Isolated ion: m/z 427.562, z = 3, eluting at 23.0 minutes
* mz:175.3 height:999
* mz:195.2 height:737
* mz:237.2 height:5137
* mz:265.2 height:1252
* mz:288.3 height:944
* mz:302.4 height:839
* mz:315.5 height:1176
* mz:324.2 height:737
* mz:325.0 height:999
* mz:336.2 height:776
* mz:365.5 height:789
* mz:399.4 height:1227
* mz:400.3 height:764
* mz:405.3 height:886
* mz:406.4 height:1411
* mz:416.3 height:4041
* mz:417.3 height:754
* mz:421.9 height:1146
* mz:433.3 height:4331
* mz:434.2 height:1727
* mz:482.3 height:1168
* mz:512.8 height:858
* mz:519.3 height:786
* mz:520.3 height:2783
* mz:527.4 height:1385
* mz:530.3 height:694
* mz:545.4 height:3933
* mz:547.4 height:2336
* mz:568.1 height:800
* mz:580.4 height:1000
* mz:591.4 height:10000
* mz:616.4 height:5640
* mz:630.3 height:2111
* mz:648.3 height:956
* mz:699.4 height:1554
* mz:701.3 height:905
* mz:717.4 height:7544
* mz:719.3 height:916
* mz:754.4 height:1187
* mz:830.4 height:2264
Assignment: QQGHITAEQLR
Match probability: 99%
Molecular formula: C53H89N19O18 | Cleavages seen: 8 of 10 | Observed mass: 1279.664 Da
Identified fragments: 175.3 (y1), 288.3 (y2), 416.3 (y3), 545.4 (y4), 616.4 (y5), 717.4 (y6), 830.4 (y7), 512.8 (y9^2), 433.3 (b8^2), 399.4 (y3-NH3), 527.4 (y4-H2O), 699.4 (y6-H2O), 648.3 (b6-NH3), 324.2 (b6-H2O^2), 719.3 (b7-NH3), 421.9 (precursor-H2O^3), 417.3 (y3 13C)

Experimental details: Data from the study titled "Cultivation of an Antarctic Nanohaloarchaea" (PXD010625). The sample: run type: fraction series; organism: Candidatus Nanohaloarchaeum antarcticus with Halorubrum lacusprofundi (enrichment co-culture); material: cells (whole cell protein extract); extract: SDS-PAGE gel slice, in-gel trypsin digest; fraction: gel slice below 52 kDa. The proteins were cleaved with trypsin. Source instrument: Orbitrap Fusion Lumos. Fragment tolerance: 0.5 m/z.